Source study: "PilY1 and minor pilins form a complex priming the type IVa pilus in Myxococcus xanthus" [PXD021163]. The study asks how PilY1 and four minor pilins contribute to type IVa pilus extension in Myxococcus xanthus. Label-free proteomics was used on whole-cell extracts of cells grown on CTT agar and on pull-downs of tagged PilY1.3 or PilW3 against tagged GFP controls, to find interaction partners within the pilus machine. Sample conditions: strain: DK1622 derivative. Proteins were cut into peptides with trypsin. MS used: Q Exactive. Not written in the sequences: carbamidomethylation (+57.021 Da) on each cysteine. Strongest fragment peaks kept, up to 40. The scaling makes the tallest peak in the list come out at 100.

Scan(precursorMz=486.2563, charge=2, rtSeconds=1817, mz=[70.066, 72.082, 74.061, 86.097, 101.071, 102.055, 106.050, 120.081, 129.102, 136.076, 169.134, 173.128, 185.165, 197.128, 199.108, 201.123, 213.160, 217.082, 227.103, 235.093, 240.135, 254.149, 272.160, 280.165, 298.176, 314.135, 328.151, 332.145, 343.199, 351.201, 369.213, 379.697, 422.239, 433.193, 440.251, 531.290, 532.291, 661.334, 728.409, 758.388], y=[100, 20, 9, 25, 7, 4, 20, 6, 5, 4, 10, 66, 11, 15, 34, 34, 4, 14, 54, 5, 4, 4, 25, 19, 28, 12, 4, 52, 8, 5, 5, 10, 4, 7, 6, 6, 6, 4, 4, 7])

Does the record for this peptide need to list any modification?
None.

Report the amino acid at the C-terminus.
Serine [S].

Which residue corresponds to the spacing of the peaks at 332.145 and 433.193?
The observed gap, 101.048, agrees with the residue mass of threonine (T), 101.048.

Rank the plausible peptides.
TVAAPVTPES
Certainty: firm, 99%

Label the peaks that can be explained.
70.066 imm. P; 72.082 imm. V; 74.061 a(1); 102.055 imm. E; 106.050 y(1); 169.134 PV-CO internal; 173.128 a(2); 197.128 PV internal; 199.108 TP internal; 201.123 b(2); 217.082 y(2)-H2O; 227.103 PE internal; 235.093 y(2); 240.135 AAP internal; 254.149 b(3)-H2O; 272.160 b(3); 280.165 PVT-H2O internal; 298.176 PVT internal; 314.135 y(3)-H2O; 328.151 TPE internal; 332.145 y(3); 343.199 b(4); 369.213 APVT internal; 422.239 b(5)-H2O; 433.193 y(4); 440.251 b(5)

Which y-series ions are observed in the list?
y1, y2, y3 and y4.

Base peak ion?
m/z: 70.066 | Ion: imm. P | Description: the immonium ion of proline